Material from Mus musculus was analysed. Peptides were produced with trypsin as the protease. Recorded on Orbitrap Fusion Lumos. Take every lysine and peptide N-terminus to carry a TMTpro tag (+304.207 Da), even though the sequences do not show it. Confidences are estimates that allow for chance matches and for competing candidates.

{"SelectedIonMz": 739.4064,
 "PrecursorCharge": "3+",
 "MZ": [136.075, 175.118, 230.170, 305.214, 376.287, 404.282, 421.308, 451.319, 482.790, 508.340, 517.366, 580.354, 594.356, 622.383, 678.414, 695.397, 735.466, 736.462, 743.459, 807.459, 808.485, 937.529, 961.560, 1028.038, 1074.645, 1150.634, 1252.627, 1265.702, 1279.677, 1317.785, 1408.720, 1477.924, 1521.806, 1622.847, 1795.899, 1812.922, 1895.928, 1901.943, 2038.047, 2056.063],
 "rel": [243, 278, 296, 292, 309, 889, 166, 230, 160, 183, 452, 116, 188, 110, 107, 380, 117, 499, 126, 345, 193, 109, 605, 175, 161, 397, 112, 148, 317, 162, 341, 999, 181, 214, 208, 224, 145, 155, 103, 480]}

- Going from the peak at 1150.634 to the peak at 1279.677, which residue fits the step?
  The gap equals 129.043 and corresponds to glutamate (E), which has a residue mass of 129.043.

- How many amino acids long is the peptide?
  13 amino acid residues.

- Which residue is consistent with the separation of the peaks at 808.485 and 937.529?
  Gap 129.044: glutamate (E), residue mass 129.043.

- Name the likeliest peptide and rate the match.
  VW(+3.99)TIEEGELDKER (probable)

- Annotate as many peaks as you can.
  m/z 175.12: y1
m/z 305.21: whole tag
m/z 376.29: a1
m/z 404.28: b1
m/z 482.79: y5^2+
m/z 594.36: b2
m/z 695.40: b3
m/z 736.46: y3
m/z 808.49: b4
m/z 937.53: b5
m/z 1150.63: y7
m/z 1252.63: b8
m/z 1279.68: y8
m/z 1408.72: y9
m/z 1521.81: y10
m/z 1622.85: y11
m/z 1795.90: y12-NH3
m/z 1812.92: y12

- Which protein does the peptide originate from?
  Titin (Ttn, A2ASS6), residues 16926 to 16938.